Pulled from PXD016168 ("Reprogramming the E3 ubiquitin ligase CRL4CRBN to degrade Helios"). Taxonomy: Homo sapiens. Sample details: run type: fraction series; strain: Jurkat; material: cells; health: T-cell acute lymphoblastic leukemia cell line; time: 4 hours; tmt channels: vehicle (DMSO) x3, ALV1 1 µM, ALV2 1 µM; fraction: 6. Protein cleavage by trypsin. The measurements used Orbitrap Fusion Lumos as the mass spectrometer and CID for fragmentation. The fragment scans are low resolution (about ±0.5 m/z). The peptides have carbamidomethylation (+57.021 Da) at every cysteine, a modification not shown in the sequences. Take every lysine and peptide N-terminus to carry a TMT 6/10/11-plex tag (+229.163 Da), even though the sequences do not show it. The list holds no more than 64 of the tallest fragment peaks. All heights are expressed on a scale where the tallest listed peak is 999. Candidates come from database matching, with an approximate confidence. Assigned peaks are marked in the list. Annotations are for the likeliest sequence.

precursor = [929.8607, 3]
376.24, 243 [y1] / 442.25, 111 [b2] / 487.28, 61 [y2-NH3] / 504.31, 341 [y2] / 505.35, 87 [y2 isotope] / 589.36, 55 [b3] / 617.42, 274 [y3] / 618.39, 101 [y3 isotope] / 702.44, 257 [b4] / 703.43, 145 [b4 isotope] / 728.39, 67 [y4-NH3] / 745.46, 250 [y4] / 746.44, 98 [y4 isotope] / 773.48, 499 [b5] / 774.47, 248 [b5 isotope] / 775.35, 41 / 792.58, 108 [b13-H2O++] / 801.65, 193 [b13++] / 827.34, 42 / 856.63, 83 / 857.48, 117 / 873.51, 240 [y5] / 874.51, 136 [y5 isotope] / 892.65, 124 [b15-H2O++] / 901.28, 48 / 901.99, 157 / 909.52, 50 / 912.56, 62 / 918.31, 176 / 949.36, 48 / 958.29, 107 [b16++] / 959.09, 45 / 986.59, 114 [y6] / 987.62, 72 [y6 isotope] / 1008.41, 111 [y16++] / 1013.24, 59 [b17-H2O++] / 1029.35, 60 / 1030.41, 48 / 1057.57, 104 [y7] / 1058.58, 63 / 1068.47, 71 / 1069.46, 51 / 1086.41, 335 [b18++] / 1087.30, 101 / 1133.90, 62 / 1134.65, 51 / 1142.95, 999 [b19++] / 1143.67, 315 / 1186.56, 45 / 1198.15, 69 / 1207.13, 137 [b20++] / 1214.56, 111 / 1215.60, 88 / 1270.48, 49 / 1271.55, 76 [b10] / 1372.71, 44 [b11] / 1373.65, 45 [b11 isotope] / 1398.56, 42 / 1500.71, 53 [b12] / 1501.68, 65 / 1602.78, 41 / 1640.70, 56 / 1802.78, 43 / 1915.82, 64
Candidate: IVFIAPTDQGTQTEALQQLQK
Reliability: near certain, 99%
Next best: -
Modified residues: only the fixed ones | Molecular formula: C119[13C]8H209N29[15N]2O38 | Error: +0.7 ppm | Bonds covered: 15 of 20 | Protein: 55 kDa erythrocyte membrane protein (MPP1, Q00013) | Taxon: Homo sapiens | Neutral mass: 2786.560 Da | Termini: one end was not made by the enzyme | Residues the ladder does not order: I1-V2, P6-G10